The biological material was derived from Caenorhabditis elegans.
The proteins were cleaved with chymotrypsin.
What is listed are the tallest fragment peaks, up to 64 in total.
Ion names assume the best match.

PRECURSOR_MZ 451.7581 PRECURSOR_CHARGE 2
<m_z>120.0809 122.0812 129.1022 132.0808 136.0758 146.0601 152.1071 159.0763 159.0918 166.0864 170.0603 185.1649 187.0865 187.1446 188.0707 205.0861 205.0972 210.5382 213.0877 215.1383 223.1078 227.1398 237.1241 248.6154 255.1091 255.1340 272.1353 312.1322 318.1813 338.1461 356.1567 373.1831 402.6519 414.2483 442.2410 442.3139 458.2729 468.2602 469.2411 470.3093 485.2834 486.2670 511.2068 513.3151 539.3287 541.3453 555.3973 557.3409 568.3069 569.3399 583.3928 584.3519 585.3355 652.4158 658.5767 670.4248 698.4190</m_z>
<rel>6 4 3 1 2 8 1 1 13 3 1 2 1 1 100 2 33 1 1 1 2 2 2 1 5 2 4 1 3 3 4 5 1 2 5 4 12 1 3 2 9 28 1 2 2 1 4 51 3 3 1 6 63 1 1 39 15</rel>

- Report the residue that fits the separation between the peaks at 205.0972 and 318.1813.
  The difference is 113.0841, which corresponds to leucine or isoleucine (L/I), residue mass 113.0841.

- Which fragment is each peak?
  205.0972 (y1); 318.1813 (y2); 272.1353 (b2); 373.1831 (b3); 486.2670 (b4); 585.3355 (b5); 698.4190 (b6); 187.0865 (y1-H2O); 255.1091 (b2-NH3); 356.1567 (b3-NH3); 468.2602 (b4-H2O); 469.2411 (b4-NH3); 568.3069 (b5-NH3); 458.2729 (a4); 557.3409 (a5); 670.4248 (a6); 470.3093 (int(RTIV)); 159.0918 (imm. W)

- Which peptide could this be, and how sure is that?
  DRTIVIW
Probability: 0.99

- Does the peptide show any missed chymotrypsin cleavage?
  None present.

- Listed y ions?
  y1 and y2.